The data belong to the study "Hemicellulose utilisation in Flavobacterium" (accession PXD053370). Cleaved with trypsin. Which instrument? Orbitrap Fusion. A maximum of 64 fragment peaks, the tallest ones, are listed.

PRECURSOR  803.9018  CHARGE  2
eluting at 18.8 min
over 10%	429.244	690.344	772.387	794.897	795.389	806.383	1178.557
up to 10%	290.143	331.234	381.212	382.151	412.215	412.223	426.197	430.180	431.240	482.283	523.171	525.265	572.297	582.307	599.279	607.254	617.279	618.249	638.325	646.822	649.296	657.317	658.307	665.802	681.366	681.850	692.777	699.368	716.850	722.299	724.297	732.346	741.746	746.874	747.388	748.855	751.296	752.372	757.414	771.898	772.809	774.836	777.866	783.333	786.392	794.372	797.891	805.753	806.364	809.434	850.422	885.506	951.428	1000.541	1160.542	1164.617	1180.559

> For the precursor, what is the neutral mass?
1605.789 Da, i.e. (m/z − 1.00728) × 2.

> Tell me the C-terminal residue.
Lysine (K).

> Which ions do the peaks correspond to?
429.244 is y4, 757.414 is y7 +NTI, 885.506 is y8 +K, 1000.541 is y9 +D, 582.307 is y10++ +Y, 646.822 is y11++ +E, 690.344 is y12++ +S, 746.874 is y13++ +L, 722.299 is b6, 1178.557 is b10, 638.325 is b11++ +P, 412.223 is y4-NH3, 426.197 is b4-H2O, 1160.542 is b10-H2O, 794.897 is precursor-H2O++, 795.389 is precursor-NH3++

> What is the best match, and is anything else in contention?
NLSEYDKNTIPNAK
Confidence: 99%